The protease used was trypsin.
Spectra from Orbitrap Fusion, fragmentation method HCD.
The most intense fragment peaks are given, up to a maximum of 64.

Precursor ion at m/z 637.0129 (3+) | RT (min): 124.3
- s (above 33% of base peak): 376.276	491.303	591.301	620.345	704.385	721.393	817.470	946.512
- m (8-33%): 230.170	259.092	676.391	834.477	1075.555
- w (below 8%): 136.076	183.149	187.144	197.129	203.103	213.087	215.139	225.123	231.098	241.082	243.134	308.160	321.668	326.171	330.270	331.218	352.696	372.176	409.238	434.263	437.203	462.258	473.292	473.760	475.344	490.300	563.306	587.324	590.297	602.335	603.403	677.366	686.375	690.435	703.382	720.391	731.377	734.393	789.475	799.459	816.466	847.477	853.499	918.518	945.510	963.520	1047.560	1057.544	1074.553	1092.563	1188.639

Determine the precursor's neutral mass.
Neutral mass = 3 × (m/z − 1.00728) = 1908.017 Da.

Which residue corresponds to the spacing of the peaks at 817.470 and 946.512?
Peak-to-peak difference 129.042; matches glutamate (E), residue mass 129.043.

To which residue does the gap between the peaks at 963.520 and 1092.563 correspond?
For a gap of 129.043, the match is glutamate (E), with residue mass 129.043.

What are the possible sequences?
#1 (tmt)-TMELIEELTEDK(tmt) | almost certain, 99%

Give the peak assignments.
376.28 = y1 | 491.30 = y2 | 620.35 = y3 | 721.39 = y4 | 834.48 = y5 | 963.52 = y6 | 1092.56 = y7 | 331.22 = b1 | 462.26 = b2 | 591.30 = b3 | 704.39 = b4 | 817.47 = b5 | 946.51 = b6 | 1075.56 = b7 | 1188.64 = b8 | 473.29 = y2-H2O | 602.34 = y3-H2O | 703.38 = y4-H2O | 816.47 = y5-H2O | 945.51 = y6-H2O | 1074.55 = y7-H2O | 686.38 = b4-H2O | 799.46 = b5-H2O | 1057.54 = b7-H2O | 434.26 = a2 | 563.31 = a3 | 676.39 = a4 | 789.48 = a5 | 918.52 = a6 | 1047.56 = a7 | 187.14 = LT-CO internal | 197.13 = LT-H2O internal | 203.10 = TE-CO internal | 213.09 = TE-H2O internal | 215.14 = LT internal | 225.12 = EL-H2O internal | 231.10 = TE internal | 241.08 = EE-H2O internal | 243.13 = EL internal | 259.09 = EE internal | 372.18 = IEE internal | 230.17 = intact tag
Looks chimeric with: (tmt)-LDEFLPIYSQVK(tmt), 3+, precursor 637.37. Ions: 475.34 = y2 | 587.32 = b3 | 603.40 = y3 | 690.44 = y4 | 734.39 = b4 | 847.48 = b5 | 853.50 = y5